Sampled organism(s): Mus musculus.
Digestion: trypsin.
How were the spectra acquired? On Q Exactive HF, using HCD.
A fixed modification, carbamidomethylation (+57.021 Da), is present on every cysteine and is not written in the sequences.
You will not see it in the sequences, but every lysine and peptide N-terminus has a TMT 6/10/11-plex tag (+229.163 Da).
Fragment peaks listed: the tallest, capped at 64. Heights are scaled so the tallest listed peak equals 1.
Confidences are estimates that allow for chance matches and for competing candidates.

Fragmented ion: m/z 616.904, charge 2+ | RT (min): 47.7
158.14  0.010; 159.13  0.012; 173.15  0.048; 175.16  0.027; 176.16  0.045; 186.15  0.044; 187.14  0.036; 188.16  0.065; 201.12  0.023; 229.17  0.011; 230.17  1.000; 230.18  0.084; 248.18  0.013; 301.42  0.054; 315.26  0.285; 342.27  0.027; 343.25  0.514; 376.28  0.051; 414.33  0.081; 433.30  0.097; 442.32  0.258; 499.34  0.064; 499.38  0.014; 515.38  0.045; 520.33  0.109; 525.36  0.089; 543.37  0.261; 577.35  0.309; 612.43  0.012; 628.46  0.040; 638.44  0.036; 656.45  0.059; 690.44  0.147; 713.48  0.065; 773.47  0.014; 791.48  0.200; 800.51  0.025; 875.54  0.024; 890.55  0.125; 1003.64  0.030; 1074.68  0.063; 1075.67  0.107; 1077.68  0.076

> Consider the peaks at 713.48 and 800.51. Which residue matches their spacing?
The gap comes to 87.03. The residue that fits is serine (S), residue mass 87.03.

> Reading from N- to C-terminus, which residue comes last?
K (lysine).

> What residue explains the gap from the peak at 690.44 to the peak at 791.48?
A difference of 101.04 is observed; it matches threonine (T), residue mass 101.05.

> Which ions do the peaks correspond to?
m/z 201.12: int(VT)
m/z 230.17: cleaved tag
m/z 315.26: a1
m/z 343.25: b1
m/z 376.28: y1
m/z 414.33: a2
m/z 433.30: y2
m/z 442.32: b2
m/z 515.38: a3
m/z 520.33: y3
m/z 525.36: b3-H2O
m/z 543.37: b3
m/z 577.35: y4
m/z 628.46: a4
m/z 638.44: b4-H2O
m/z 656.45: b4
m/z 690.44: y5
m/z 713.48: b5
m/z 773.47: y6-H2O
m/z 791.48: y6
m/z 800.51: b6
m/z 890.55: y7

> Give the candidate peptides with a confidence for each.
LVTIGSGK
Assignment confidence: secure, 99%
Other candidates: -

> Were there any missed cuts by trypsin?
None.

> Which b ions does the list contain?
b1, b2, b3, b4, b5 and b6.

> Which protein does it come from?
Glutamate receptor ionotropic, NMDA 2B (Grin2b, Q01097), residues 748 to 755; number of other genes with the same peptide: 3.